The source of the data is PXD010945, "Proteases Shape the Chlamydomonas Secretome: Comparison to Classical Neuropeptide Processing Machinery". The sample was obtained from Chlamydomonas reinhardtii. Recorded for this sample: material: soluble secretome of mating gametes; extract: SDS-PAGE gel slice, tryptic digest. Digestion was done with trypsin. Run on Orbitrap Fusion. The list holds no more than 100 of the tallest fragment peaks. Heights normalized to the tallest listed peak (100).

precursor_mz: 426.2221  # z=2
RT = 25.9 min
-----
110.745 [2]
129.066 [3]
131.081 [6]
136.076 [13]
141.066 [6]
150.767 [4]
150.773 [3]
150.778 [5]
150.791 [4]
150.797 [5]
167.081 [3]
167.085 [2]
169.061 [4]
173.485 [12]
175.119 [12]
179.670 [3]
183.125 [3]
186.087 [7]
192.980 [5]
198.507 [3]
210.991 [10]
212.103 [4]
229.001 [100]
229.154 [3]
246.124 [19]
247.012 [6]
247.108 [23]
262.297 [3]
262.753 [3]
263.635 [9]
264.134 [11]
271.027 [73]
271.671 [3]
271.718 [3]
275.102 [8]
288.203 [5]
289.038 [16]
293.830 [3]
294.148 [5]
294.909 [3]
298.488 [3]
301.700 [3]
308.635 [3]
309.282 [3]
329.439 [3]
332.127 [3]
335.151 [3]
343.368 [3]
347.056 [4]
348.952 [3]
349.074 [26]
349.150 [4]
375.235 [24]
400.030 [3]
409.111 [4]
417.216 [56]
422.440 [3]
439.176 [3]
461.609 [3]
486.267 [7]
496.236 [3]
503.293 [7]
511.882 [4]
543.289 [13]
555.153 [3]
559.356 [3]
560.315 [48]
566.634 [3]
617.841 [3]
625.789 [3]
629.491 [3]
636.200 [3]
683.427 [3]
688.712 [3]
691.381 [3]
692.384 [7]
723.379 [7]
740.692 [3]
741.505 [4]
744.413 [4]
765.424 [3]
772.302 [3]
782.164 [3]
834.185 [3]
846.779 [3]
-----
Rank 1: QYGQSLR
Assignment confidence: very high
Modified residues: none | Molecular formula: C36H58N12O12 | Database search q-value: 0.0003 | From protein: eIF-4F 25 kDa subunit (CHLRE_03g199900v5, A8IXR5) | Species: Chlamydomonas reinhardtii | Order taken from the database: none
Ion assignments: prec-H2O 2+ = 417.216 | y5 = 560.315 | y3 = 375.235 | imm Y = 136.076 | y5-NH3 = 543.289 | y1 = 175.119 | a2 = 264.134 | b2-NH3 = 275.102 | y4 = 503.293 | y6 = 723.379 | y4-NH3 = 486.267 | y2 = 288.203 | b3 = 349.150 | b3-NH3 = 332.127